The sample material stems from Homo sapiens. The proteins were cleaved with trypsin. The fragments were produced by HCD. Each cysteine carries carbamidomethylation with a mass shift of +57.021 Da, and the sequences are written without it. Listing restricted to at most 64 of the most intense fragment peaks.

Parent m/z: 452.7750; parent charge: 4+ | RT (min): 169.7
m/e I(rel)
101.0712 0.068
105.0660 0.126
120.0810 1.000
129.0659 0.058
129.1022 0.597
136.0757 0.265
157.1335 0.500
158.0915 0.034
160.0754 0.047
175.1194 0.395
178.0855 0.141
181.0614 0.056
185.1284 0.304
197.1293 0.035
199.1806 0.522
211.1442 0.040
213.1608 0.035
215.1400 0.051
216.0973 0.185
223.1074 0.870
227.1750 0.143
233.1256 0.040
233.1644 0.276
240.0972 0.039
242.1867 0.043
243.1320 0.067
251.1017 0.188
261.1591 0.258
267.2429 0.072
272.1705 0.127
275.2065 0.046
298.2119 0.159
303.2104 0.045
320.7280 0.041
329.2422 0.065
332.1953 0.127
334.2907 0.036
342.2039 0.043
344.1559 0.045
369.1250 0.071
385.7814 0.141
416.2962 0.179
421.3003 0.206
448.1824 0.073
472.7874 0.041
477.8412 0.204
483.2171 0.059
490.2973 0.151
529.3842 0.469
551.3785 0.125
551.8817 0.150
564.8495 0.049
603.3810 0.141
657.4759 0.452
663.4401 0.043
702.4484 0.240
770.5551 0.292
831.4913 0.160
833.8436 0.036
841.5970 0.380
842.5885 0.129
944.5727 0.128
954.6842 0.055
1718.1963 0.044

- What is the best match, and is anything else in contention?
  SYSQQLFLALKLLKR
How sure: 0.99

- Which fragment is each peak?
  immonium Q (101.0712); immonium F (120.0810); immonium Y (136.0757); internal-LA-CO (157.1335); y1-NH3 (158.0915); y1 (175.1194); internal-LA (185.1284); internal-LL-CO (199.1806); internal-SQ (216.0973); a2 (223.1074); internal-LL (227.1750); internal-LF-CO (233.1644); internal-LK (242.1867); b2 (251.1017); internal-LF (261.1591); internal-LAL (298.2119); y2 (303.2104); y5-NH3^2 (320.7280); y5^2 (329.2422); internal-FLA (332.1953); internal-SQQ (344.1559); y6^2 (385.7814); y3 (416.2962); y7^2 (421.3003); b4-H2O (448.1824); y8^2 (477.8412); y4 (529.3842); y9^2 (551.3785); y9^2 iso1 (551.8817); y5 (657.4759); y11-NH3^2 (663.4401); y6 (770.5551); y7 (841.5970); y8 (954.6842)

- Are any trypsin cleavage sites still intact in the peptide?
  2 skipped, after K11 and K14.

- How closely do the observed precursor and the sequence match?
  Taking 452.7753 as the calculated m/z, the error equals -0.6 ppm.

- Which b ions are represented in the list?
  b2.

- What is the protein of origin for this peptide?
  Serine/threonine-protein kinase PRP4 homolog (PRP4K, Q13523), residues 794 to 808.